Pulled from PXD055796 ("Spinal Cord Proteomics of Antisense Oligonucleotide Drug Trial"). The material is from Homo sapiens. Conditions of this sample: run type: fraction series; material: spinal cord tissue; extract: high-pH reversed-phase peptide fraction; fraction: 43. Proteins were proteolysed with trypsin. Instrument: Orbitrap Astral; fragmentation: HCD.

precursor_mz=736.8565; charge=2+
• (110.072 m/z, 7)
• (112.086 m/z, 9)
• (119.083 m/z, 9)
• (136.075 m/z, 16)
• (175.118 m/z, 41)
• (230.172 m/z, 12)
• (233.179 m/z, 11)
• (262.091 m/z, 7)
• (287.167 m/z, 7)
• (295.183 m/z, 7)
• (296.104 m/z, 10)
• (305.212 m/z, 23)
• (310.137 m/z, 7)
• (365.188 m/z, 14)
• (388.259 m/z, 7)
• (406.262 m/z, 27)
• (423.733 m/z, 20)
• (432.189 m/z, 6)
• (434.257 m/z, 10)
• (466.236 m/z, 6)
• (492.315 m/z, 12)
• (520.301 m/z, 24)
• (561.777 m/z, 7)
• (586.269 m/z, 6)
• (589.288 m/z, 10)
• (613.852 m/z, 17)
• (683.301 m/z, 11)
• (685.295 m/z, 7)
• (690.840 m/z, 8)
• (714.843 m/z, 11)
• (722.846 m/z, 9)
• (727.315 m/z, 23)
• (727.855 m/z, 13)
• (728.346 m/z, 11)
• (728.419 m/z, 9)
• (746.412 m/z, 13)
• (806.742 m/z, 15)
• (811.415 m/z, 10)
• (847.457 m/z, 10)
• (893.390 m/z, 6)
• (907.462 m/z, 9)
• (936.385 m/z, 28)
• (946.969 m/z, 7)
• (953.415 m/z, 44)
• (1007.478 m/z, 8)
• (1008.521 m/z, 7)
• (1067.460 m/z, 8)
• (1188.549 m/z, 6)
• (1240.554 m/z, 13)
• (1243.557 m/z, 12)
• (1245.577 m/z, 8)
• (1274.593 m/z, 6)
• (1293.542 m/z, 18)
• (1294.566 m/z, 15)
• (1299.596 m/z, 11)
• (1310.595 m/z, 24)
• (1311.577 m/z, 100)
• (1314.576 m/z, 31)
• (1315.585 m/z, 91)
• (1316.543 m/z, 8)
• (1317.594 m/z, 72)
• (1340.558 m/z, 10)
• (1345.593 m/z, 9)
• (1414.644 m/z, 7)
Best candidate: [TMTpro]-TNPETC[Carbamidomethyl]YQR - 99%
Mods: a TMTpro tag on the N-terminus and carbamidomethylation on C6
Elemental formula: C55[13C]7H98N16[15N]2O21S
Precursor mass error: -4.5 ppm
Share of listed intensity explained: 30%
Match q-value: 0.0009
Residues the ladder does not order: P3-E4, Y7-Q8
Assignments: y1 at 175.118, y3 at 466.236, y5 at 727.315, y7 at 953.415, y8 at 1067.460, b1 at 406.262, b2 at 520.301, b4 at 746.412, b5 at 847.457, b6 at 1007.478, y7-NH3 at 936.385, a2 at 492.315, p-H2O++ at 727.855, p-NH3++ at 728.346, imm(R-NH3) at 112.086, imm(Y) at 136.075, whole tag at 305.212